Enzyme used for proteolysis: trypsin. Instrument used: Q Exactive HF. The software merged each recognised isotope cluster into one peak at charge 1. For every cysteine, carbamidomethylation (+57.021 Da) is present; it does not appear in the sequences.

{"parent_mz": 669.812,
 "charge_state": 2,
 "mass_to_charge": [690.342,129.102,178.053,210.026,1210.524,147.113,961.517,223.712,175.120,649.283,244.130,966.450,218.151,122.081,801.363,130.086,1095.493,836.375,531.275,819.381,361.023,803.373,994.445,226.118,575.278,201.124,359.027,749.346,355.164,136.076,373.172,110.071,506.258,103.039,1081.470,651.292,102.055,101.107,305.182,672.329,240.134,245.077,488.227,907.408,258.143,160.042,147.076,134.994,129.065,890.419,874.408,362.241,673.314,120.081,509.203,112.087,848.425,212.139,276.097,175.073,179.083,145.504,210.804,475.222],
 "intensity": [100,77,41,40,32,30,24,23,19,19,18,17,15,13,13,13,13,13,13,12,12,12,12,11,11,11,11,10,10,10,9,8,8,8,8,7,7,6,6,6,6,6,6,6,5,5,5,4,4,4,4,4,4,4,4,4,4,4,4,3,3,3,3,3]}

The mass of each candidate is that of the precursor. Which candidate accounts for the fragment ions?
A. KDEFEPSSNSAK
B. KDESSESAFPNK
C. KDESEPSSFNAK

KDEFEPSSNSAK (A).

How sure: 0.99
Explained peaks:
101.107 a1+
102.055 E immonium
120.081 F immonium
129.102 y1-H2O+
130.086 y1-NH3+
147.076 int(SS-CO)
147.113 y1+
175.073 int(SS)
201.124 y2-NH3+
218.151 y2+
226.118 b2-H2O+
244.130 b2+
245.077 int(DE)
305.182 y3+
355.164 b3-H2O+
373.172 b3+
506.258 y5+
575.278 y6-H2O+
649.283 b5+
672.329 y7-H2O+
673.314 y7-NH3+
690.342 y7+
819.381 y8+
966.450 y9+
1095.493 y10+
1210.524 y11+